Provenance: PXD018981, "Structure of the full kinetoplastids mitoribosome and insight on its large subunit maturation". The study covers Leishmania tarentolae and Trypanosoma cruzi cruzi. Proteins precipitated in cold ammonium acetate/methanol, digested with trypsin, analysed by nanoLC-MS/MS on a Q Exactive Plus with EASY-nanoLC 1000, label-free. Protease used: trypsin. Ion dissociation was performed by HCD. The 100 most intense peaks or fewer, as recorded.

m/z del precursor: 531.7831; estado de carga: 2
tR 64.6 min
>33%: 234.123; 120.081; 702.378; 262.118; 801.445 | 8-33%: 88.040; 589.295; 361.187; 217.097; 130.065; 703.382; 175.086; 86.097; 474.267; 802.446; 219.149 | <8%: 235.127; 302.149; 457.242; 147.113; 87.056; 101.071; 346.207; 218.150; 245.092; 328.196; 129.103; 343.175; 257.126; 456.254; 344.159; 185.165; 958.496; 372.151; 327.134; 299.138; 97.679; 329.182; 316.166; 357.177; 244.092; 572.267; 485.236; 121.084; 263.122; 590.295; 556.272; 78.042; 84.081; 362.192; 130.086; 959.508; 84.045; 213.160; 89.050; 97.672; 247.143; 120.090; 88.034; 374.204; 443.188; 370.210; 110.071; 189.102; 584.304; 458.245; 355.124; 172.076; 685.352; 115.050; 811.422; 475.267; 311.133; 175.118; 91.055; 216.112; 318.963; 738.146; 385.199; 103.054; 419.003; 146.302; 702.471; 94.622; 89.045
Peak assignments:
| m/z | ion |
|---|---|
| 84.045 | immonium Q-NH3 |
| 84.081 | immonium K-NH3 |
| 86.097 | immonium L/I |
| 87.056 | a1 |
| 88.040 | immonium D |
| 89.045 | immonium D isotope |
| 101.071 | immonium Q |
| 120.081 | immonium F |
| 121.084 | immonium F isotope |
| 129.103 | y1-H2O |
| 130.086 | y1-NH3 |
| 147.113 | y1 |
| 185.165 | int. VL-CO |
| 213.160 | int. VL |
| 218.150 | y2 |
| 219.149 | int. FV-CO |
| 234.123 | a2 |
| 235.127 | a2 isotope |
| 244.092 | int. DQ |
| 245.092 | b2-NH3 |
| 247.143 | int. FV |
| 257.126 | int. QQ |
| 262.118 | b2 |
| 263.122 | b2 isotope |
| 328.196 | y3-H2O |
| 329.182 | y3-NH3 |
| 343.175 | b3-H2O |
| 344.159 | b3-NH3 |
| 346.207 | y3 |
| 357.177 | int. LDQ |
| 361.187 | b3 |
| 362.192 | b3 isotope |
| 372.151 | int. DQQ |
| 443.188 | int. DQQA |
| 456.254 | y4-H2O |
| 457.242 | b4-NH3 |
| 458.245 | b4-NH3 isotope |
| 474.267 | b4 |
| 475.267 | b4 isotope |
| 485.236 | int. LDQQ |
| 572.267 | b5-NH3 |
| 589.295 | b5 |
| 590.295 | b5 isotope |
| 685.352 | y6-NH3 |
| 702.378 | y6 |
| 703.382 | y6 isotope |
| 801.445 | y7 |
| 802.446 | y7 isotope |
Hits:
  NFVLDQQAK | near certain, 99%
PTMs: none; Formula: C47H75N13O15; Calculated monoisotopic mass: 1061.5506 Da; Intensity explained: 83%; Bonds covered: 7 of 8; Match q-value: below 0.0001; Neutral mass: 1061.552 Da